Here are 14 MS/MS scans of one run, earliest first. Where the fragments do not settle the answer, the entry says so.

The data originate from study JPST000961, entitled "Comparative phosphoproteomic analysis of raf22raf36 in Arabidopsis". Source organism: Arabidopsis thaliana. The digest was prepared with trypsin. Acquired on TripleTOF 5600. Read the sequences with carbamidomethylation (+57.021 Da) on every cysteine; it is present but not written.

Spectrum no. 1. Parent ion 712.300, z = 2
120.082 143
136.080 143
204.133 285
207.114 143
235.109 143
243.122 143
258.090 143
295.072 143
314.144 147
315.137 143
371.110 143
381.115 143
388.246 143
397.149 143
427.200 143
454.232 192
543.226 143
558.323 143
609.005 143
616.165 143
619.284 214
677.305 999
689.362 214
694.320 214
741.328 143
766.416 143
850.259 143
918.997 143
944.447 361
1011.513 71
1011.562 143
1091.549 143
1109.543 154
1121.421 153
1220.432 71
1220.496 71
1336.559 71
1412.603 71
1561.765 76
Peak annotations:
m/z 204.133: y_2 +GK
m/z 388.246: y_4 +AL
m/z 689.362: y_6 +DW
m/z 235.109: b_2 +AY
m/z 850.259: b_7
m/z 1220.496: b_10 +WAL
m/z 944.447: y_9-H3PO4
m/z 1091.549: y_10-H3PO4
m/z 207.114: a_2
m/z 120.082: imm(F)
Best match: AYFDS[Phospho]ADWALGK (prob. 98%)
Modifications: phosphorylation on S5
Formula: C63H87N14O22P
Share of listed intensity explained: 27%
Cleavages seen: 5 of 11

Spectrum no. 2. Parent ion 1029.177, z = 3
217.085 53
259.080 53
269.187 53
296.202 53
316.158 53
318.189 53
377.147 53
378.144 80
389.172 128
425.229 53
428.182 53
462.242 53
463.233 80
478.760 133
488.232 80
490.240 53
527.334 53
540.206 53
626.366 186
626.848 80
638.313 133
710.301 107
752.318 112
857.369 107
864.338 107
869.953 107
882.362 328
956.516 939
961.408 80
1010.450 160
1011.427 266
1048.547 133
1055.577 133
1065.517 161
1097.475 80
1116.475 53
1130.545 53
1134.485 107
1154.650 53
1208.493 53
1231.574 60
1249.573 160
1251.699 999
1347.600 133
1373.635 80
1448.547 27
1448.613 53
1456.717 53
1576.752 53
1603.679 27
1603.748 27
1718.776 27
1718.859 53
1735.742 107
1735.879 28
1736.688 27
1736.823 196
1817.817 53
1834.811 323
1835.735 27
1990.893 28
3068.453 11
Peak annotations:
m/z 527.334: y_5
m/z 956.516: y_10
m/z 478.760: y_10²⁺
m/z 1055.577: y_11 +V
m/z 1154.650: y_12 +V
m/z 1251.699: y_13 +P
m/z 626.366: y_13²⁺
m/z 869.953: y_18²⁺
m/z 316.158: b_3 +DLS
m/z 1134.485: b_11
m/z 1347.600: b_13 +NV
m/z 1448.613: b_14 +T
m/z 1735.742: b_17 +ATD
m/z 1834.811: b_18 +V
m/z 1116.475: b_11-H2O
m/z 1249.573: b_13-H3PO4
m/z 1603.679: b_16-NH3
m/z 1718.776: b_17-NH3
m/z 1736.823: b_18-H3PO4
m/z 1817.817: b_18-NH3
m/z 217.085: internal TD
m/z 296.202: internal VPV
m/z 389.172: internal TATD
Best match: DLSPPS[Phospho]TADAVNVTATDVPVVPSSSAPGVVR (prob. 40%); or DLS[Phospho]PPSTADAVNVTATDVPVVPSSSAPGVVR (prob. 25%); or DLSPPST[Phospho]ADAVNVTATDVPVVPSSSAPGVVR (prob. 20%)
Too few site-determining ions to place the modification firmly.

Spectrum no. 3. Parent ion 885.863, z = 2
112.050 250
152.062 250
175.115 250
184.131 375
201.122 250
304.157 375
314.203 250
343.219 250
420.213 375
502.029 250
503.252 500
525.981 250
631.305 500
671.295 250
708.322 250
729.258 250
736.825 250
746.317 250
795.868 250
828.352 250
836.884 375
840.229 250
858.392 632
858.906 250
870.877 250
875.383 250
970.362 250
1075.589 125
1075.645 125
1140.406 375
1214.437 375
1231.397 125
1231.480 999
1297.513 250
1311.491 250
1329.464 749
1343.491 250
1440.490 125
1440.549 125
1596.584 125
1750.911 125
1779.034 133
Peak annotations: none
Best match: no reliable match

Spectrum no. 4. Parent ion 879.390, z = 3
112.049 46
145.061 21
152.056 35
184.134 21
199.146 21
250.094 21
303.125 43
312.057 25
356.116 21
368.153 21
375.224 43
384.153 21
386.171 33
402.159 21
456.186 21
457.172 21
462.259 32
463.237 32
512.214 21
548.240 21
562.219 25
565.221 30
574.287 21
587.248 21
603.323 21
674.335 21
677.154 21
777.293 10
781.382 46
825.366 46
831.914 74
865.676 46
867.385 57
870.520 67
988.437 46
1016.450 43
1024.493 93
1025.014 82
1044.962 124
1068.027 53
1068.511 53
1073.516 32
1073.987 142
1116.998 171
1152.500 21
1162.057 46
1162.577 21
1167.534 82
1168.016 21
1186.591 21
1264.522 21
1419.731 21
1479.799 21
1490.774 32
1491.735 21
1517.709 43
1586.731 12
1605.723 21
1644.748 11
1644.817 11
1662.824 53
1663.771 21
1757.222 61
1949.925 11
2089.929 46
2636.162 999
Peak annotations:
m/z 375.224: y_3 +VEK
m/z 462.259: y_4 +S
m/z 825.366: y_7 +PS[Phospho]V
m/z 1068.511: y_9 +SR
m/z 1517.709: y_13
m/z 1016.450: y_19²⁺
m/z 1044.962: y_20²⁺ +G
m/z 1073.516: y_21²⁺ +G
m/z 1116.998: y_22²⁺ +S
m/z 1167.534: y_23²⁺ +T
m/z 145.061: b_2 +SG
m/z 303.125: b_4 +AS
m/z 548.240: b_7 +TSG
m/z 777.293: b_10 +GGD
m/z 1419.731: y_13-H3PO4
m/z 1490.774: y_14-H3PO4
m/z 1662.824: y_16-H3PO4
m/z 831.914: y_16-H3PO4²⁺
m/z 1024.493: y_21-H3PO4²⁺
m/z 1068.027: y_22-H3PO4²⁺
m/z 1162.057: y_24-H3PO4²⁺
m/z 386.171: b_5-H2O
m/z 587.248: b_8-H2O
m/z 2636.162: precursor
m/z 1162.577: y_24-H3PO4²⁺ iso1
Best match: SGASTSGGGDVGDASAYQSRPS[Phospho]VSVEK (prob. 75%); or SGASTSGGGDVGDASAYQS[Phospho]RPSVSVEK (prob. 15%); or SGASTSGGGDVGDASAYQSRPSVS[Phospho]VEK (prob. 10%)
Too few site-determining ions to place the modification firmly.

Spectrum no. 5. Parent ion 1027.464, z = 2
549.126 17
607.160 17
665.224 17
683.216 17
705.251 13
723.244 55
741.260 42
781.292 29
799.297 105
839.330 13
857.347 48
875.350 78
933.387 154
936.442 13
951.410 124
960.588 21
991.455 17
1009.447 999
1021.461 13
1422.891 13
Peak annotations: none
Best match: none found

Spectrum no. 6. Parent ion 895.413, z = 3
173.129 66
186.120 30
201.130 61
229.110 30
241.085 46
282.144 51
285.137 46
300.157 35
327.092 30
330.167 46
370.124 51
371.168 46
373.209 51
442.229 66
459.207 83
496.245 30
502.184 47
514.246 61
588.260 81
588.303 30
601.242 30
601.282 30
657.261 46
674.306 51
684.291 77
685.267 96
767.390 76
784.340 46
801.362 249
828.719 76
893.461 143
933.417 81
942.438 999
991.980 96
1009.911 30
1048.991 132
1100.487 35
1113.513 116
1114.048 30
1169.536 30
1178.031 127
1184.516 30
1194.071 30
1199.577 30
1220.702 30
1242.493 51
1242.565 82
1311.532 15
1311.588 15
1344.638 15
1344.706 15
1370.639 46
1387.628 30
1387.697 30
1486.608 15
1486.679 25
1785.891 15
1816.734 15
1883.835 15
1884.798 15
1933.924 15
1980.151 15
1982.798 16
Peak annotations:
m/z 373.209: y_3 +PEK
m/z 767.390: y_6 +VKS[Phospho]
m/z 1370.639: y_13
m/z 1883.835: y_18
m/z 942.438: y_18²⁺
m/z 991.980: y_19²⁺ +V
m/z 1048.991: y_20²⁺ +N
m/z 1113.513: y_21²⁺ +E
m/z 1178.031: y_22²⁺ +E
m/z 1242.565: y_23²⁺ +E
m/z 828.719: y_23³⁺
m/z 201.130: b_2 +SI
m/z 330.167: b_3 +E
m/z 459.207: b_4 +E
m/z 588.260: b_5 +E
m/z 801.362: b_7 +NV
m/z 1100.487: b_10 +PTT
m/z 1199.577: b_11 +V
m/z 442.229: y_4-H3PO4
m/z 1387.697: y_14-H3PO4
m/z 1785.891: y_18-H3PO4
m/z 893.461: y_18-H3PO4²⁺
m/z 933.417: y_18-H2O²⁺
m/z 1169.536: y_22-NH3²⁺
m/z 684.291: b_6-H2O
m/z 685.267: b_6-NH3
m/z 784.340: b_7-NH3
m/z 173.129: a_2
m/z 282.144: internal PTT-H2O
m/z 300.157: internal PTT
m/z 502.184: internal EEEN
m/z 514.246: internal PTTVD
m/z 601.282: internal PTTVDS
Best match: SIEEENVPTTVDSGAADTTVKS[Phospho]PEK (prob. 95%)
Modifications: phosphorylation on S22
Formula: C108H179N28O49P
Share of listed intensity explained: 79%
Cleavages seen: 11 of 24

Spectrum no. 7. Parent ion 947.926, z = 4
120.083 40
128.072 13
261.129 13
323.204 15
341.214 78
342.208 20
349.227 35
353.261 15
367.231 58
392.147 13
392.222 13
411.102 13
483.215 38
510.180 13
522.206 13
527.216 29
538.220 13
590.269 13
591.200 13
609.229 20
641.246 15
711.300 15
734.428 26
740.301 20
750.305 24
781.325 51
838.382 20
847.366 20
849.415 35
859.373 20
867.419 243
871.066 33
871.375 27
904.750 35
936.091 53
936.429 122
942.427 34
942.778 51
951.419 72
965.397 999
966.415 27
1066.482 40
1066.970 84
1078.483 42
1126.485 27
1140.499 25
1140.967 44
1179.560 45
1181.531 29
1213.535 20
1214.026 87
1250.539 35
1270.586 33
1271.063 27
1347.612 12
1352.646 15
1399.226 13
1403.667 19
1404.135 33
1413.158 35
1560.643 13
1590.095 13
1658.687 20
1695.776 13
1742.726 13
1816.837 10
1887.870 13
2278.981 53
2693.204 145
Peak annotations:
m/z 341.214: y_3 +PPK
m/z 965.397: y_9
m/z 483.215: y_9²⁺
m/z 1078.483: y_10 +I
m/z 1179.560: y_11 +T
m/z 590.269: y_11²⁺
m/z 1250.539: y_12 +A
m/z 781.325: b_6
m/z 951.419: b_8 +GL
m/z 1658.687: b_14
m/z 1816.837: b_16 +GT
m/z 1887.870: b_17 +A
m/z 1066.482: b_19²⁺ +DE
m/z 711.300: b_19³⁺
m/z 2278.981: b_20 +F
m/z 1213.535: b_21²⁺ +F
m/z 323.204: y_3-H2O
m/z 867.419: y_9-H3PO4
m/z 942.427: y_17-H2O²⁺
m/z 2693.204: b_24-H2O
m/z 1347.612: b_24-NH3²⁺
m/z 1403.667: b_25-H2O²⁺
m/z 1404.135: b_25-NH3²⁺
m/z 1560.643: b_28-NH3²⁺
m/z 261.129: internal PY
m/z 392.147: internal DEF
m/z 522.206: internal PYM[Oxidation]N
m/z 609.229: internal PYM[Oxidation]NS
m/z 120.083: imm(F)
m/z 966.415: y_9 iso1
m/z 1066.970: b_19²⁺ iso1
Best match: DYHDHIGLPYM[Oxidation]NSVGTADEFFLATIPESSGS[Phospho]PPK (prob. 65%); or DYHDHIGLPYM[Oxidation]NSVGTADEFFLATIPES[Phospho]SGSPPK (prob. 15%); or DYHDHIGLPYM[Oxidation]NSVGTADEFFLATIPESS[Phospho]GSPPK (prob. 10%)
Too few site-determining ions to place the modification firmly.

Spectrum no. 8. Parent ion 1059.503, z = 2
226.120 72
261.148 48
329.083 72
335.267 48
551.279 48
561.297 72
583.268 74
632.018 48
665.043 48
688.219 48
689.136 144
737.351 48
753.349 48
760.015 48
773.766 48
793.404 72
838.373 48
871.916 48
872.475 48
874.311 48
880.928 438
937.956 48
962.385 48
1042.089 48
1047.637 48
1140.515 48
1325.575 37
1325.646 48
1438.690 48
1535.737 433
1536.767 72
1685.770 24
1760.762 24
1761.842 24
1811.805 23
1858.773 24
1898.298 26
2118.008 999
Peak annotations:
m/z 261.148: y_2 +NK
m/z 561.297: y_5 +QTA
m/z 838.373: y_7 +NY
m/z 1325.575: y_12
m/z 1438.690: y_13 +I
m/z 1535.737: y_14 +P
m/z 880.928: y_16²⁺ +PQ
m/z 583.268: b_5
m/z 793.404: b_7 +PI
m/z 1685.770: b_15
m/z 871.916: y_16-H2O²⁺
m/z 2118.008: precursor
m/z 551.279: internal PQPID
Best match: DELPQPIDADSVNYQTANK (prob. 90%)
Modifications: none
Formula: C90H140N24O35
Share of listed intensity explained: 66%
Cleavages seen: 8 of 18

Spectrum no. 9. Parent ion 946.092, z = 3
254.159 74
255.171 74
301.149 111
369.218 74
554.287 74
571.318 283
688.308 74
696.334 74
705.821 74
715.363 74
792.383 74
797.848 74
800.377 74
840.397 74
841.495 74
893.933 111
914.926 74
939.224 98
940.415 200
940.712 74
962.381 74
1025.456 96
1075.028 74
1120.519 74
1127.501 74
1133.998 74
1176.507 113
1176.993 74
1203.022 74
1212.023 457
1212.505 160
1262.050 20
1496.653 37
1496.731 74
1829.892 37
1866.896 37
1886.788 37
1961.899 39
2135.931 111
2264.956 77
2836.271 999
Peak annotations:
m/z 571.318: y_5
m/z 715.363: y_7 +GS
m/z 797.848: y_15²⁺
m/z 914.926: y_17²⁺ +SF
m/z 2135.931: y_20 +SYG
m/z 2264.956: y_21 +E
m/z 1176.507: y_22²⁺ +S
m/z 1212.023: y_23²⁺ +A
m/z 1496.731: y_15-H3PO4
m/z 1127.501: y_22-H3PO4²⁺
m/z 1203.022: y_23-H2O²⁺
m/z 554.287: b_6-H2O
m/z 940.415: precursor-NH3³⁺
m/z 2836.271: precursor
m/z 301.149: internal NSV
m/z 1176.993: y_22²⁺ iso1
m/z 1212.505: y_23²⁺ iso1
Best match: LNSVASESYGSFGAGYQVS[Phospho]HGSPEAVR (prob. 70%); or LNSVASESYGSFGAGYQVSHGS[Phospho]PEAVR (prob. 10%); or LNSVASESYGSFGAGY[Phospho]QVSHGSPEAVR (prob. 5%)
Too few site-determining ions to place the modification firmly.

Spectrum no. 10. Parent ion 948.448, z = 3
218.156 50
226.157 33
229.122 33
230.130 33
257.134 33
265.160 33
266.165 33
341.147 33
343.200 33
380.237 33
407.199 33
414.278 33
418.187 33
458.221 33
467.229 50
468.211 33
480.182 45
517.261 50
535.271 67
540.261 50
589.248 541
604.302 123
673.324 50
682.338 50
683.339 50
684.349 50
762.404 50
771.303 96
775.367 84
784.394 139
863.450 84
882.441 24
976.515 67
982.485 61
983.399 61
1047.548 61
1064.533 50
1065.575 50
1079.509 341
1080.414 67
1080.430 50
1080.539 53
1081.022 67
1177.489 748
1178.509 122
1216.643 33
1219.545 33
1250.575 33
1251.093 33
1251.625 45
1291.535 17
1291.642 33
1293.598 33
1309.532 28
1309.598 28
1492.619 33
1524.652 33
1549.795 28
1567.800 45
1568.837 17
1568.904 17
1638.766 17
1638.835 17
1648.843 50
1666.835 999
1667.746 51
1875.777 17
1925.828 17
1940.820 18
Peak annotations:
m/z 604.302: y_6
m/z 771.303: y_7 +S[Phospho]
m/z 983.399: y_9 +PD
m/z 1080.430: y_10 +P
m/z 1177.489: y_11 +P
m/z 589.248: y_11²⁺
m/z 1492.619: y_14 +SEV
m/z 1309.598: y_24²⁺
m/z 226.157: b_2 +KP
m/z 1567.800: b_14
m/z 784.394: b_14²⁺
m/z 1666.835: b_15 +V
m/z 882.441: b_16²⁺ +P
m/z 673.324: y_7-H3PO4
m/z 982.485: y_10-H3PO4
m/z 1079.509: y_11-H3PO4
m/z 540.261: y_11-H3PO4²⁺
m/z 1875.777: y_17-NH3
m/z 467.229: b_9-H2O²⁺
m/z 1047.548: b_10-NH3
m/z 1549.795: b_14-H2O
m/z 775.367: b_14-H2O²⁺
m/z 1648.843: b_15-H2O
m/z 1638.835: a_15
m/z 229.122: internal DL
m/z 407.199: internal PPPD
m/z 1178.509: y_11 iso1
Best match: KPHTSTADLLTWSEVPPPDS[Phospho]PSSASR (prob. 85%)
Modifications: phosphorylation on S20
Formula: C120H188N33O45P
Share of listed intensity explained: 70%
Cleavages seen: 8 of 25

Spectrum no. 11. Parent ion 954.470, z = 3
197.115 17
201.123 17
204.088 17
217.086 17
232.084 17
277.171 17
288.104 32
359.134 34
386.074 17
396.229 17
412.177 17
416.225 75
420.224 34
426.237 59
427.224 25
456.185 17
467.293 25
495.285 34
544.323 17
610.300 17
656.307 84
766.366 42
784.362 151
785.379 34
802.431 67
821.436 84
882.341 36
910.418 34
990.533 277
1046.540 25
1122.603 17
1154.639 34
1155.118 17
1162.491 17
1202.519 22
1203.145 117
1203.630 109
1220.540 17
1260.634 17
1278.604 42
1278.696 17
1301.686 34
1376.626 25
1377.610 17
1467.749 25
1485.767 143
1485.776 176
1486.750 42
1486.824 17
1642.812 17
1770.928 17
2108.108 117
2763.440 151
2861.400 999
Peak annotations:
m/z 416.225: y_4
m/z 544.323: y_5 +K
m/z 1301.686: y_13
m/z 1485.767: y_15 +PS
m/z 821.436: y_17²⁺ +GV
m/z 990.533: y_20²⁺ +PLQ
m/z 2108.108: y_21 +Q
m/z 1154.639: y_23²⁺ +SL
m/z 1203.145: y_24²⁺ +P
m/z 386.074: b_3 +S[Phospho]MS
m/z 882.341: b_8
m/z 1220.540: b_11 +PLQ
m/z 1376.626: b_13 +GV
m/z 1467.749: y_15-H2O
m/z 288.104: b_3-H3PO4
m/z 359.134: b_4-H3PO4
m/z 456.185: b_5-H3PO4
m/z 656.307: b_7-H3PO4
m/z 784.362: b_8-H3PO4
m/z 1202.519: b_11-H2O
m/z 2861.400: precursor
m/z 396.229: internal PLQG
m/z 426.237: internal PSLQ
m/z 785.379: b_8-H3PO4 iso1
m/z 1203.630: y_24²⁺ iso1
m/z 1377.610: b_13 iso1
m/z 1486.750: y_15 iso1
Best match: S[Phospho]MSAPSLQPLQGVPSGGLQSSEVKPSGR (prob. 55%); or SMS[Phospho]APSLQPLQGVPSGGLQSSEVKPSGR (prob. 35%)
Too few site-determining ions to place the modification firmly.

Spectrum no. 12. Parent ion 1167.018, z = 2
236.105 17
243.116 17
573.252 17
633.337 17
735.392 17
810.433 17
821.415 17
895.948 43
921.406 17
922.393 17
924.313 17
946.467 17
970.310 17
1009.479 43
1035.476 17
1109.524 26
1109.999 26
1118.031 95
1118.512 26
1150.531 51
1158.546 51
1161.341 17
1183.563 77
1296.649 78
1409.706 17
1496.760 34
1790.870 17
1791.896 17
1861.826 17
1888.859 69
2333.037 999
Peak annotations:
m/z 633.337: y_5
m/z 821.415: y_7 +ST
m/z 1009.479: y_9 +ST
m/z 1183.563: y_11 +SS
m/z 1296.649: y_12 +I
m/z 1409.706: y_13 +I
m/z 1496.760: y_14 +S
m/z 1888.859: y_17 +PS[Phospho]Q
m/z 1109.524: y_20²⁺ +NNT
m/z 924.313: b_8
m/z 1790.870: y_17-H3PO4
m/z 895.948: y_17-H3PO4²⁺
m/z 946.467: y_18-H3PO4²⁺
m/z 1861.826: b_18-H3PO4
m/z 1118.031: precursor-H3PO4²⁺
m/z 2333.037: precursor
m/z 1791.896: y_17-H3PO4 iso1
Best match: DNNTPS[Phospho]QSIISSSTSTMQNLK (prob. 90%); or DNNT[Phospho]PSQSIISSSTSTMQNLK (prob. 5%)
Too few site-determining ions to place the modification firmly.
Modifications: phosphorylation on S6
Formula: C90H154N27O41PS
Share of listed intensity explained: 83%
Cleavages seen: 9 of 20

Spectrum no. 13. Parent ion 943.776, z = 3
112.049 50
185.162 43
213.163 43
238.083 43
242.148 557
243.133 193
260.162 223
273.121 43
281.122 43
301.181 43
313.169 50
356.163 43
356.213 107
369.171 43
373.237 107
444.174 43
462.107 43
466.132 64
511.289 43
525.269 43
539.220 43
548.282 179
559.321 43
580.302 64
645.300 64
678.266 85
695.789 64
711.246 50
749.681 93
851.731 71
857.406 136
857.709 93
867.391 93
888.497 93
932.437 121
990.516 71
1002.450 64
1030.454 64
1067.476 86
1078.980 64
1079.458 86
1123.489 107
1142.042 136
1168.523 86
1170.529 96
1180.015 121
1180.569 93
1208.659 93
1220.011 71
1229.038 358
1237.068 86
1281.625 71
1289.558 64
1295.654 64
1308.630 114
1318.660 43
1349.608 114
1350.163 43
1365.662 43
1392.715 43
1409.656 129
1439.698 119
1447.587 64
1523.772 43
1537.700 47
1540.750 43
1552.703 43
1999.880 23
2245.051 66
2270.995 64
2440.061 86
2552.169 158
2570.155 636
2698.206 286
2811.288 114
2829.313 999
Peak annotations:
m/z 260.162: y_2 +QL
m/z 373.237: y_3 +L
m/z 1208.659: y_11
m/z 1295.654: y_12 +S
m/z 1439.698: y_14 +GS
m/z 1540.750: y_15 +T
m/z 213.163: b_2 +LV
m/z 511.289: b_5 +SPN
m/z 678.266: b_6 +S[Phospho]
m/z 1289.558: b_12
m/z 1447.587: b_14 +TG
m/z 1079.458: b_21²⁺
m/z 1229.038: b_24²⁺ +DLA
m/z 2570.155: b_25 +L
m/z 2698.206: b_26 +Q
m/z 1349.608: b_26²⁺
m/z 242.148: y_2-H2O
m/z 243.133: y_2-NH3
m/z 356.213: y_3-NH3
m/z 888.497: y_8-H2O
m/z 1365.662: y_13-NH3
m/z 1523.772: y_15-NH3
m/z 1067.476: y_21-H2O²⁺
m/z 580.302: b_6-H3PO4
m/z 1030.454: b_21-H3PO4²⁺
m/z 2440.061: b_24-NH3
m/z 1180.015: b_24-H3PO4²⁺
m/z 1220.011: b_24-H2O²⁺
m/z 2552.169: b_25-H2O
m/z 185.162: a_2
m/z 2829.313: precursor
m/z 466.132: internal SPNS[Phospho]
Best match: LVSPNS[Phospho]PGSNQQTGSSSSQHPDLALQL (prob. 70%); or LVS[Phospho]PNSPGSNQQTGSSSSQHPDLALQL (prob. 10%); or LVSPNSPGS[Phospho]NQQTGSSSSQHPDLALQL (prob. 5%)
Too few site-determining ions to place the modification firmly.

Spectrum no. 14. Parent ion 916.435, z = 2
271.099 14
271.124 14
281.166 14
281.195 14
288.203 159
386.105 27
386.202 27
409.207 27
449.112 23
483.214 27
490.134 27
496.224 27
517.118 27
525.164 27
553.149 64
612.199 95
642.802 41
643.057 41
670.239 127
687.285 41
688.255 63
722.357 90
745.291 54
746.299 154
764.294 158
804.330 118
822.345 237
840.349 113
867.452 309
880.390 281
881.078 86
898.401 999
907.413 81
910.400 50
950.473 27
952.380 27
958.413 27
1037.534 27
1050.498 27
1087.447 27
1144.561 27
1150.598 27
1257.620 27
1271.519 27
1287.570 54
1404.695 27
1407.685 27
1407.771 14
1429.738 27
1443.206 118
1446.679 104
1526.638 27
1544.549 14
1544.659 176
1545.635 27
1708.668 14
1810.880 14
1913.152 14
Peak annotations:
m/z 288.203: y_2 +IR
m/z 1037.534: y_9
m/z 1150.598: y_10 +L
m/z 1407.685: y_12 +EQ
m/z 958.413: b_7
m/z 1087.447: b_8 +E
m/z 1287.570: b_10 +TV
m/z 1544.659: b_13 +AAD
m/z 386.202: y_3-NH3
m/z 1446.679: b_13-H3PO4
m/z 1526.638: b_13-H2O
m/z 764.294: b_13-NH3²⁺
m/z 867.452: precursor-H3PO4²⁺
m/z 907.413: precursor-H2O²⁺
Best match: TRS[Phospho]EQLYETVAADIR (prob. 65%); or T[Phospho]RSEQLYETVAADIR (prob. 35%)
Too few site-determining ions to place the modification firmly.